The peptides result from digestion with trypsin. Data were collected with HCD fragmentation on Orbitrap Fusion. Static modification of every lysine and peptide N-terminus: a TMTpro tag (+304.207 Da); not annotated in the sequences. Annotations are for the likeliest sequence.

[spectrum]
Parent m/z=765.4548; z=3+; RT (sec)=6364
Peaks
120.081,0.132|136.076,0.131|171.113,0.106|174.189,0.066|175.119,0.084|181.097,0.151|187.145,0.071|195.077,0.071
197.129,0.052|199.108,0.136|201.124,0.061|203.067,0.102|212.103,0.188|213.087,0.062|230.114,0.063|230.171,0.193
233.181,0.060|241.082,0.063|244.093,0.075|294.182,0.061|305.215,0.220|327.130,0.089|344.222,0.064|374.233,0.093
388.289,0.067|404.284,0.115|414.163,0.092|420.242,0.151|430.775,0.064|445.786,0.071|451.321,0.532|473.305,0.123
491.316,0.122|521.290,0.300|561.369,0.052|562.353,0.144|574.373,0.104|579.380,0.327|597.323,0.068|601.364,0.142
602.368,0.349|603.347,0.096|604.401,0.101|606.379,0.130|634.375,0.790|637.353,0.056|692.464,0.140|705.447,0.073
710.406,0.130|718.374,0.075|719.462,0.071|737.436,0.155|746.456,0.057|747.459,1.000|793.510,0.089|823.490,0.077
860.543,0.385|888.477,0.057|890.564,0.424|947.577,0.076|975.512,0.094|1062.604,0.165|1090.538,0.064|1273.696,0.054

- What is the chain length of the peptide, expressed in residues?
  It has 15 residues.

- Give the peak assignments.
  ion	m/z
y1+ +K	451.321
y2+ +Q	579.380
y3+ +I	692.464
y4+ +T	793.510
y5+ +P	890.564
y5++	445.786
b1+ +D	420.242
b2+ +T	521.290
b3+ +I	634.375
b4+ +L	747.459
b5+ +L	860.543
b6+ +S	947.577
b7+ +D	1062.604
y2-H2O+	561.369
y2-NH3+	562.353
b9-H2O+	1273.696
a3+	606.379
a4+	719.462
int PT-CO	171.113
int PT-H2O	181.097
int PT	199.108
int LS	201.124
int SD	203.067
int QT-H2O	212.103
int QT	230.114
int DQ	244.093
tag ion	305.215

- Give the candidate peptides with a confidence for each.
  #1 DTILLSDQTLPTIQK (confidence 0.99)

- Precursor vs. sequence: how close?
  Theoretical m/z 765.4536; mass error +1.6 ppm.

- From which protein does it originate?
  Coiled-coil domain containing 149 (Ccdc149, A0A8I6ARX4), residues 365 to 379.

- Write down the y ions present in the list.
  y1, y2, y3, y4 and y5.